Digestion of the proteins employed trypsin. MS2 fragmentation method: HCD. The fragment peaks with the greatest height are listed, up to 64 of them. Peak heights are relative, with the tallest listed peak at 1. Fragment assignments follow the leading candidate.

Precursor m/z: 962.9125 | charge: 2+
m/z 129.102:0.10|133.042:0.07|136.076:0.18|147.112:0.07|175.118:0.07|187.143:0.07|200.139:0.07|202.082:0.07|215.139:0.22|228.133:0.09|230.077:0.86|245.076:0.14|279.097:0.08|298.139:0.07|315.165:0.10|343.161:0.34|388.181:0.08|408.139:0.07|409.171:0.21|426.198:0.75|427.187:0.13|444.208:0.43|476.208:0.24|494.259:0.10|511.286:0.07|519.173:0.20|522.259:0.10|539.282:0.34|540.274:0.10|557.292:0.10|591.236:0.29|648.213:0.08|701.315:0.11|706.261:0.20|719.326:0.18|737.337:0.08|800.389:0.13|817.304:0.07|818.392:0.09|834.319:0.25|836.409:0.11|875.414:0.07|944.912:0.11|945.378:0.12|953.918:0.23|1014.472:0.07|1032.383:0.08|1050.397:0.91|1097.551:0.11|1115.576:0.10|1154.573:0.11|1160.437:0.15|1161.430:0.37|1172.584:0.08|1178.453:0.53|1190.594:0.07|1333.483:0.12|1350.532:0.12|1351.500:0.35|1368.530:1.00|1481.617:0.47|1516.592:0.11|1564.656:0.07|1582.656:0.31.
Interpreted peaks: y(4) = 476.208, y(5) = 591.236, y(6) = 706.261, y(7) = 834.319, y(9) = 1050.397, y(10) = 1178.453, y(11) = 1368.530, y(12) = 1481.617, y(13) = 1582.656, b(2) = 230.077, b(3) = 343.161, b(4) = 444.208, b(5) = 557.292, y(9)-H2O = 1032.383, y(10)-H2O = 1160.437, y(10)-NH3 = 1161.430, y(11)-NH3 = 1351.500, y(13)-H2O = 1564.656, b(4)-H2O = 426.198, b(5)-H2O = 539.282, a(2) = 202.082, a(3) = 315.165, LT-CO internal = 187.143, NL-CO internal = 200.139, LT internal = 215.139, NL internal = 228.133
Candidate peptides:
- DNLTLW(+3.99)QSEQDDRDGE: 0.90
Modifications: oxidation to kynurenine on W6
Theoretical neutral mass: 1923.8082 Da
Share of listed intensity explained: 68%
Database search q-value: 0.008
Residues whose order the peaks leave open: D1-N2, S8-E9, R13-E16